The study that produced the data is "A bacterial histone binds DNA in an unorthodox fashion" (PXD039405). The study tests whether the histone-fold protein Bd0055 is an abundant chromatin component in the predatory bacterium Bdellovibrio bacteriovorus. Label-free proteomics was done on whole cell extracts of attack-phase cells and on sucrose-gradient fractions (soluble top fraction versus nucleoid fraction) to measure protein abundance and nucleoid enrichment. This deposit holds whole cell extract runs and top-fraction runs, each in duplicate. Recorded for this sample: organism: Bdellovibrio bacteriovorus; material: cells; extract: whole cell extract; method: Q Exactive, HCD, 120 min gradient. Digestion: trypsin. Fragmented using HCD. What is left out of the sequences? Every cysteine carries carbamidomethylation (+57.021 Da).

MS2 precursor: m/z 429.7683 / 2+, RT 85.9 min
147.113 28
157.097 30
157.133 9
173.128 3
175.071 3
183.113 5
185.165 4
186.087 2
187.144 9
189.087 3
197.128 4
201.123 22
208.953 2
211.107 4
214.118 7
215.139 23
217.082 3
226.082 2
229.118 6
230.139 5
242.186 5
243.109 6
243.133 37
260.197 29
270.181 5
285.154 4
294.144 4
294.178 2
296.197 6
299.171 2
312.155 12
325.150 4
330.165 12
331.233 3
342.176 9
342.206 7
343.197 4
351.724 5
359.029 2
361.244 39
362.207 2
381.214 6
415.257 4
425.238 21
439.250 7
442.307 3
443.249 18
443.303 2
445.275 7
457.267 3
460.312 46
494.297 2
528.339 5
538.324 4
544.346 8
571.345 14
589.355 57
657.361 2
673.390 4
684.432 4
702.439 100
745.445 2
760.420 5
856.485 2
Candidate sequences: {"GVLEVTLK": "99%"}
Mods: none; Mass error: -0.2 ppm; Share of listed intensity explained: 75%; Bond coverage: 6 of 7; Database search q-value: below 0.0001; Taxon: Bdellovibrio bacteriovorus; Neutral mass: 857.522 Da; Stretches of unproven order: G1-V2
Peak assignments: [(147.11, "y1"), (260.20, "y2"), (361.24, "y3"), (460.31, "y4"), (589.36, "y5"), (702.44, "y6"), (351.72, "y6++"), (157.10, "b2"), (270.18, "b3"), (571.35, "y5-H2O"), (684.43, "y6-H2O"), (381.21, "b4-H2O"), (242.19, "a3"), (173.13, "internal VT-CO"), (183.11, "internal VT-H2O"), (187.14, "internal TL-CO"), (197.13, "internal TL-H2O"), (201.12, "internal VT"), (211.11, "internal EV-H2O"), (215.14, "internal TL"), (229.12, "internal EV"), (243.13, "internal LE"), (312.16, "internal EVT-H2O"), (330.17, "internal EVT"), (443.25, "internal LEVT")]